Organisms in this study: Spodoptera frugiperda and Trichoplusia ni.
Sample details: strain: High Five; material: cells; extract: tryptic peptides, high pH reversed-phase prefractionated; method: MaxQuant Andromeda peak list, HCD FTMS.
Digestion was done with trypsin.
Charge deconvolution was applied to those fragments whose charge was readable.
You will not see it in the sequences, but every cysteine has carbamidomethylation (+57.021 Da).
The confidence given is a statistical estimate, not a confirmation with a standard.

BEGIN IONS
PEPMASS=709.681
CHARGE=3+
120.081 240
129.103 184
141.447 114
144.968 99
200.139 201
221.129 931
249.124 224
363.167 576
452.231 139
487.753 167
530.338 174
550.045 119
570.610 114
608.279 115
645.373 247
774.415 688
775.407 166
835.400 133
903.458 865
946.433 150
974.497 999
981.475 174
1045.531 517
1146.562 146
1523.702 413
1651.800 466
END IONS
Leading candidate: TFNIKN(deam)DFTAAEEDQVRK
Match probability: 95%
Close rivals: none in contention
Mods: deamidation on N6 | Calculated monoisotopic mass: 2126.0280 Da | Cleavages seen: 11 of 17 | Taxon: Spodoptera frugiperda | Order not fixed by the main ion series: T1-F2, N6-F8, Q15-K18
What each peak is:
120.081	F immonium
129.103	y1-H2O
221.129	a2
249.124	b2
363.167	b3
452.231	y7^2
487.753	y8^2
530.338	y4
645.373	y5
774.415	y6
903.458	y7
974.497	y8
981.475	b8
1045.531	y9
1523.702	y13
1651.800	y14